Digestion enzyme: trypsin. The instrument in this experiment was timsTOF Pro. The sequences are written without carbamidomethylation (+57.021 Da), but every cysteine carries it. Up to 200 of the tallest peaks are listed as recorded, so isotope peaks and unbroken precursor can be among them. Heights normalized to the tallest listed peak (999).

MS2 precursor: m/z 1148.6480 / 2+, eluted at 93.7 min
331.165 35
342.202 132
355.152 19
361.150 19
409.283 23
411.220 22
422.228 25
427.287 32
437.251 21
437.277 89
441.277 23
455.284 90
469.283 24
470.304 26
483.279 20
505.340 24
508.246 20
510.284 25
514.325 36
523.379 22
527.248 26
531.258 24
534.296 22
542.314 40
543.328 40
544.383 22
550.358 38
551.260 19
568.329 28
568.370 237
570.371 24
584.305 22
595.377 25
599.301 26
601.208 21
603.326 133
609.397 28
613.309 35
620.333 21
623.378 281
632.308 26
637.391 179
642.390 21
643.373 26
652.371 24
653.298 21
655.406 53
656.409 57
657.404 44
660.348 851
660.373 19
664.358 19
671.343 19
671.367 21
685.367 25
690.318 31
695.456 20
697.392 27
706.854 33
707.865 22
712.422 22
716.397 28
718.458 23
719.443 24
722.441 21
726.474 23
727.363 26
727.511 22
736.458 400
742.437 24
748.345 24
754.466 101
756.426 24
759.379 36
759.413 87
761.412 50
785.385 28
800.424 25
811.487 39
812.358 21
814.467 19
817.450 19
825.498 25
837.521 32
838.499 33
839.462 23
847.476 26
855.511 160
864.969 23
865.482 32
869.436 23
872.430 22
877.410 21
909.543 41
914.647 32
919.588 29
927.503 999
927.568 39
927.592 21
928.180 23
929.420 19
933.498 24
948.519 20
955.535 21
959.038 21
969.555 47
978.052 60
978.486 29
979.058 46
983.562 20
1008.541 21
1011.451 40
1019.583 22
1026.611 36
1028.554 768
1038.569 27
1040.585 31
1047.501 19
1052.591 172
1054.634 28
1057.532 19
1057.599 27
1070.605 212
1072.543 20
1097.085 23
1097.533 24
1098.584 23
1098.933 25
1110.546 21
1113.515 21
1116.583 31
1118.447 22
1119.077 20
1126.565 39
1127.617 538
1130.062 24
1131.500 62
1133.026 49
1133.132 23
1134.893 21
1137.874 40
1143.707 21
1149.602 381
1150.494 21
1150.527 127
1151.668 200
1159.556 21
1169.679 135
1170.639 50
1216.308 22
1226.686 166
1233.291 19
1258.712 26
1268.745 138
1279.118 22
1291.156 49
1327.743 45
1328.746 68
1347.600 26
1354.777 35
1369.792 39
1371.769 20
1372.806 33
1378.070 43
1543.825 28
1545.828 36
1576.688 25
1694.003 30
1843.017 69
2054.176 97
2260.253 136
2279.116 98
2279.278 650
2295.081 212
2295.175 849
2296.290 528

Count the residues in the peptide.
Number of residues: 22.

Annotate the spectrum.
603.326 (y_5) | 660.348 (y_6) | 759.413 (y_7) | 927.503 (y_9) | 1028.554 (y_10) | 1127.617 (y_11) | 1226.686 (y_12) | 1327.743 (y_13) | 864.969 (y_17++) | 978.052 (y_19++) | 2054.176 (y_20) | 342.202 (b_3) | 455.284 (b_4) | 568.370 (b_5) | 655.406 (b_6) | 754.466 (b_7) | 855.511 (b_8) | 969.555 (b_9) | 1070.605 (b_10) | 1169.679 (b_11) | 1268.745 (b_12) | 1369.792 (b_13) | 437.277 (b_4-H2O) | 550.358 (b_5-H2O) | 637.391 (b_6-H2O) | 736.458 (b_7-H2O) | 837.521 (b_8-H2O) | 1052.591 (b_10-H2O) | 1151.668 (b_11-H2O) | 726.474 (a_7) | 2296.290 (precursor) | 1328.746 (y_13 isotope)

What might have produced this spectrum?
ELVLLSVTNTVVTPAVGPMISR [confident]

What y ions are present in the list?
y5, y6, y7, y9, y10, y11, y12, y13, y17, y19 and y20.

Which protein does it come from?
Vitellogenin 3, phosvitinless isoform X1 (vtg3, A0A1S3T3I9, Salmo salar), residues 261 to 282.

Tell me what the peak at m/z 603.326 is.
Assignment for m/z 603.326: y_5, i.e. the last 5 residues (PMISR), charge 1+.